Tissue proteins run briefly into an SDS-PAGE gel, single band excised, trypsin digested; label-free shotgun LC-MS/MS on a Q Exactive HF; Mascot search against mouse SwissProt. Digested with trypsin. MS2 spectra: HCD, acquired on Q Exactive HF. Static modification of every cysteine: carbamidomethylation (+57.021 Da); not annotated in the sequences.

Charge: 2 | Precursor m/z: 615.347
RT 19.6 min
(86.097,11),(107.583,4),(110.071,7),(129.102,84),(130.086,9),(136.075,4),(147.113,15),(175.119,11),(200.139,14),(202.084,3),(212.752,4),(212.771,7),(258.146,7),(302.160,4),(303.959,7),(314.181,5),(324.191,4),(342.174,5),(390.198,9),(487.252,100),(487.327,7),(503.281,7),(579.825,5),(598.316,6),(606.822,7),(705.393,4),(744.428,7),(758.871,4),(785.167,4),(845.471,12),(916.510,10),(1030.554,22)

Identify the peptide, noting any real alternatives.
AKNATQILNEK
Posterior probability: 99%

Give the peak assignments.
86.097 (imm. L/I) | 129.102 (y1-H2O+) | 130.086 (y1-NH3+) | 147.113 (y1+) | 200.139 (b2+) | 258.146 (y2-H2O+) | 314.181 (b3+) | 390.198 (y3+) | 503.281 (y4+) | 579.825 (y10++) | 744.428 (y6+) | 845.471 (y7+) | 916.510 (y8+) | 1030.554 (y9+)

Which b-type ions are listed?
b2 and b3.

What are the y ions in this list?
y1, y3, y4, y6, y7, y8, y9 and y10.

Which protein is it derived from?
Nebulin (Neb, A0A571BF58), residues 6758 to 6768; it is shared, with other genes numbering 1.